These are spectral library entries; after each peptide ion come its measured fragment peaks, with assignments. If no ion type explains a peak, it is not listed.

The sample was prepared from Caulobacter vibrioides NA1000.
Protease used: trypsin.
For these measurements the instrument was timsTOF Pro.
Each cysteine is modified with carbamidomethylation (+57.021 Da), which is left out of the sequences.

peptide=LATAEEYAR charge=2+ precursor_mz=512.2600
235.105,2 YA internal
246.153,5 y2
259.090,2 EE internal
268.166,3 b3-H2O
286.174,6 b3
339.201,3 b4-H2O
392.193,7 y3-NH3
404.142,2 EEY-H2O internal
409.218,25 y3
422.153,1 EEY internal
431.176,5 TAEE internal
493.194,1 AEEY internal
503.255,4 parent-H2O^2
520.251,4 y4-H2O
538.261,44 y4
649.292,9 y5-H2O
667.303,86 y5
720.328,4 y6-H2O
738.341,70 y6
821.378,5 y7-H2O
831.379,1 b8-H2O
839.389,100 y7
892.417,14 y8-H2O
910.427,43 y8
Match probability: 0.99

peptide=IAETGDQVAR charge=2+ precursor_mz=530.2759
246.153,9 y2
302.135,3 AET internal
314.659,3 y6-NH3^2
345.225,4 y3
415.221,3 b4
456.255,10 y4-NH3
473.282,32 y4
588.310,31 y5
645.328,51 y6
746.377,100 y7
857.415,10 y8-H2O
875.419,77 y8
946.457,56 y9
Match probability: 0.99

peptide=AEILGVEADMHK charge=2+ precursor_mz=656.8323
269.103,4 MH internal
270.180,4 LGV internal
284.170,15 y2
284.197,4 ILG internal
314.170,45 b3
356.220,7 EIL internal
415.212,17 y3
443.709,4 y8^2
530.243,27 y4
547.785,5 y10-H2O^2
555.346,8 a6
583.345,9 b6
601.273,35 y5
712.307,15 y6-H2O
730.314,22 y6
829.386,14 y7
886.402,100 y8
999.488,59 y9
1112.561,13 y10
Match probability: 0.99

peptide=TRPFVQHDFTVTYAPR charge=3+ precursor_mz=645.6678
365.205,3 b6^2
381.154,2 QHD internal
502.283,3 b4
573.349,3 a5
594.796,2 y10-H2O^2
601.349,7 b5
606.302,4 b10-H2O^2
606.806,5 b10-H2O^2+i
607.319,30 y5
615.305,7 b10^2
706.366,4 b12-H2O^2
706.389,12 y6
729.396,12 b6
807.440,12 y7
839.420,4 y14^2
866.463,2 b7
954.500,8 y8
981.492,21 b8
1128.557,14 b9
1934.981,100 parent
Match probability: 0.99

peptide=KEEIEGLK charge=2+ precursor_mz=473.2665
240.130,7 b2-H2O
241.117,5 b2-NH3
258.143,4 b2
260.194,4 y2
315.160,5 b5^2
317.217,23 y3
369.178,8 b3-H2O
370.158,3 b3-NH3
387.191,4 b3
428.249,6 y4-H2O
446.258,28 y4
483.246,3 b4-NH3
500.269,9 b4
559.343,30 y5
601.320,3 a5
612.287,3 b5-NH3
629.317,5 b5
669.309,16 b6-NH3
670.380,6 y6-H2O
686.333,21 b6
688.387,45 y6
771.426,11 a7
799.417,18 b7
817.429,85 y7
945.525,100 parent
Match probability: 0.99